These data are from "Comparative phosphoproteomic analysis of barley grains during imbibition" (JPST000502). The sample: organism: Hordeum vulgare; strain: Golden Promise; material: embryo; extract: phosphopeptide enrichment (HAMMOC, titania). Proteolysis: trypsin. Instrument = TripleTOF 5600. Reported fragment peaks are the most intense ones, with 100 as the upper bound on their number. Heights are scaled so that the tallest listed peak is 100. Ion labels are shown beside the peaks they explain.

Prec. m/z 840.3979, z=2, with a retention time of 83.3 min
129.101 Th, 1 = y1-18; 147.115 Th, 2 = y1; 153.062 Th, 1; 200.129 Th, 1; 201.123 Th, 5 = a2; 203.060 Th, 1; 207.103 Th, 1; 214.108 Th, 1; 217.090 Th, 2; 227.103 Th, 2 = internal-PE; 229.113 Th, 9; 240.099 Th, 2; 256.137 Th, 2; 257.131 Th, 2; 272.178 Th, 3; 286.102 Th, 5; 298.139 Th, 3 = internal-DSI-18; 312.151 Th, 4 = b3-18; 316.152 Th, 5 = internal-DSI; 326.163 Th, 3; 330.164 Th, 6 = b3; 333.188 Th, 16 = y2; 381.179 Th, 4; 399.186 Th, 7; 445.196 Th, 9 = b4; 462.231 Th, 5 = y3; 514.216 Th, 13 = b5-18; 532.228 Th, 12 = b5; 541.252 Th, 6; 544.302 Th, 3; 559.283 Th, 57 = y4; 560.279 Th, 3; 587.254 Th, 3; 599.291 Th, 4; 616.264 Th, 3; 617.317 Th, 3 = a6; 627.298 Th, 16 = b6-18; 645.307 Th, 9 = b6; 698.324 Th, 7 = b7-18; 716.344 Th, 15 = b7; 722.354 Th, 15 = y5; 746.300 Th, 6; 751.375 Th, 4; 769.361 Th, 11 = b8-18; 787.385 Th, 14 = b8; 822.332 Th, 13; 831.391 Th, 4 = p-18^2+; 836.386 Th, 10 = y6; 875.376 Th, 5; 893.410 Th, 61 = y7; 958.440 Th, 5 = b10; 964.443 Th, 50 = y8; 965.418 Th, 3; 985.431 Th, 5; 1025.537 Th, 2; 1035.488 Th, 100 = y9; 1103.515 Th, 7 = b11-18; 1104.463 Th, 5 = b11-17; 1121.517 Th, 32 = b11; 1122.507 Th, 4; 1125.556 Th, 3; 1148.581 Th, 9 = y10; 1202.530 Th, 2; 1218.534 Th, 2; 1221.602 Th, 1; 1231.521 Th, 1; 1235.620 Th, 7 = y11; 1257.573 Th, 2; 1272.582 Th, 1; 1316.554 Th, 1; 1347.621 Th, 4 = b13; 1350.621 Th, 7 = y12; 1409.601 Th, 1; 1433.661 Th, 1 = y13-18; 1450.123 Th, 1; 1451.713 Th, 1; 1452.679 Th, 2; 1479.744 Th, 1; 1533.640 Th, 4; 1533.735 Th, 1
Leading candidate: DLTDSIAAGNYPEWK
Confidence in the match: 99%
Modifications: none
Explained intensity: 79%
Observed mass: 1678.781 Da